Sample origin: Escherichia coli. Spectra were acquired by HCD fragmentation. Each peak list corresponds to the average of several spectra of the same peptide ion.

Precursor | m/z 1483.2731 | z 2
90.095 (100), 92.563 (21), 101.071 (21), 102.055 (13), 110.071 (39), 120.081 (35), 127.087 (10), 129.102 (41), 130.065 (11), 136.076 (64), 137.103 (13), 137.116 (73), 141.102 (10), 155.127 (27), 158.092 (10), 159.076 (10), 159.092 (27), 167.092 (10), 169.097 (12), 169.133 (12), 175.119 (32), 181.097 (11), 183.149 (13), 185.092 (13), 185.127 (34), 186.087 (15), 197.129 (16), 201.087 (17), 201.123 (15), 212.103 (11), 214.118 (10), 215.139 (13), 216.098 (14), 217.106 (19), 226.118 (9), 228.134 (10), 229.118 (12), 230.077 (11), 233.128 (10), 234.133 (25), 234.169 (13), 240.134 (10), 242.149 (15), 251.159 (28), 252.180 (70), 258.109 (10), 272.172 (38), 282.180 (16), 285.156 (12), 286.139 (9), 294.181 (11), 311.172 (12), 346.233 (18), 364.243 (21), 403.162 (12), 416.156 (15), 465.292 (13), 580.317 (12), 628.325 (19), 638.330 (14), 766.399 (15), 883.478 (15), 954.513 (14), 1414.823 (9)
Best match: NK[Label:13C(6)15N(2)]IEAGYVAVGKNAVGTDLYQWDNVPK[Label:13C(6)15N(2)] (90%)
Calculated mass: 2964.5316 Da | Cleavages seen: 9 of 26
Ions assigned:
90.095 100 none
92.563 21 none
101.071 21 Imm-Q
102.055 13 Imm-E
110.071 39 none
120.081 35 none
127.087 10 none
129.102 41 none
130.065 11 none
136.076 64 Imm-Y
137.103 13 none
137.116 73 y(1)-H2O
141.102 10 none
155.127 27 y(1)
158.092 10 none
159.076 10 none
159.092 27 Imm-W
167.092 10 none
169.097 12 none
169.133 12 none
175.119 32 none
181.097 11 none
183.149 13 none
185.092 13 none
185.127 34 none
186.087 15 none
197.129 16 none
201.087 17 none
201.123 15 none
212.103 11 none
214.118 10 none
215.139 13 none
216.098 14 none
217.106 19 none
226.118 9 none
228.134 10 int(AVG)
229.118 12 none
230.077 11 none
233.128 10 none
234.133 25 b(2)-NH3
234.169 13 y(2)-H2O
240.134 10 none
242.149 15 none
251.159 28 b(2)
252.180 70 y(2)
258.109 10 int(EAG)
272.172 38 none
282.180 16 none
285.156 12 int(NAV)
286.139 9 none
294.181 11 none
311.172 12 int(NVP)
346.233 18 b(3)-H2O
364.243 21 b(3)
403.162 12 none
416.156 15 int(WDN)
465.292 13 y(4)
580.317 12 y(5)
628.325 19 none
638.330 14 none
766.399 15 y(6)
883.478 15 b(8)
954.513 14 b(9)
1414.823 9 none